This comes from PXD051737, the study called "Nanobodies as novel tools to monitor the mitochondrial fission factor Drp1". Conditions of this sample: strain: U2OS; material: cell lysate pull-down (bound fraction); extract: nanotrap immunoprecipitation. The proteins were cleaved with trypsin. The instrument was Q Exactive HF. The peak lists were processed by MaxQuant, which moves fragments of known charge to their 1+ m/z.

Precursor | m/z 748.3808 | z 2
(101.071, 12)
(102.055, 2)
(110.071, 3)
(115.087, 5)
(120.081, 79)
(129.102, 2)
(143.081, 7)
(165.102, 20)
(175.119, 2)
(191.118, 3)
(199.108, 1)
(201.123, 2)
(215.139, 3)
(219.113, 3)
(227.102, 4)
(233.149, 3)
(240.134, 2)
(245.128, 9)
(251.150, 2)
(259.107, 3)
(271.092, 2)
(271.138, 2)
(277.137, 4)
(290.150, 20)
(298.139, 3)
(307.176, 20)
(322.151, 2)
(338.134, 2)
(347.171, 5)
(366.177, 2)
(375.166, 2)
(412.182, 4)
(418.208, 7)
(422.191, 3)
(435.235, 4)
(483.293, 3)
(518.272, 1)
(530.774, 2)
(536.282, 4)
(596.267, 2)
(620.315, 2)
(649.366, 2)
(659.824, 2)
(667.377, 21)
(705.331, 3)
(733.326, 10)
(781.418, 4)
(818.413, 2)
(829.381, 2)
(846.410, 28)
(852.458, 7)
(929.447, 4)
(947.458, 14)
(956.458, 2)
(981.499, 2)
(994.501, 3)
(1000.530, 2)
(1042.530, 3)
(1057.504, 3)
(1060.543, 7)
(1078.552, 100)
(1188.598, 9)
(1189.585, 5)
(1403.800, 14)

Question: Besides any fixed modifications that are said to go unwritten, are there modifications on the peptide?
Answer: None.

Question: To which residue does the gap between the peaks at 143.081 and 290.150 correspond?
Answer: Gap 147.069: phenylalanine (F), residue mass 147.068.

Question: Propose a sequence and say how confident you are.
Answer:
  AAFQPEANPSHLTL | secure

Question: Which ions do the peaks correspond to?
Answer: y2 at 233.149 | y4 at 483.293 | y6 at 667.377 | y7 at 781.418 | y8 at 852.458 | y9 at 981.499 | y10 at 1078.552 | b2 at 143.081 | b3 at 290.150 | b4 at 418.208 | b8 at 829.381 | y2-H2O at 215.139 | y6-H2O at 649.366 | y10-H2O at 1060.543 | y10-H2O(2+) at 530.774 | y11-H2O at 1188.598 | y11-NH3 at 1189.585 | a2 at 115.087 | internal-AF-CO at 191.118 | internal-PE-CO at 199.108 | internal-AF at 219.113 | internal-PE at 227.102 | internal-HL at 251.150 | internal-PEA at 298.139 | internal-PSH at 322.151 | internal-AFQ at 347.171 | internal-PEAN at 412.182 | internal-PSHL at 435.235 | internal-PSHLT at 536.282 | internal-PEANPS at 596.267 | imm(Q) at 101.071 | imm(E) at 102.055 | imm(H) at 110.071 | imm(F) at 120.081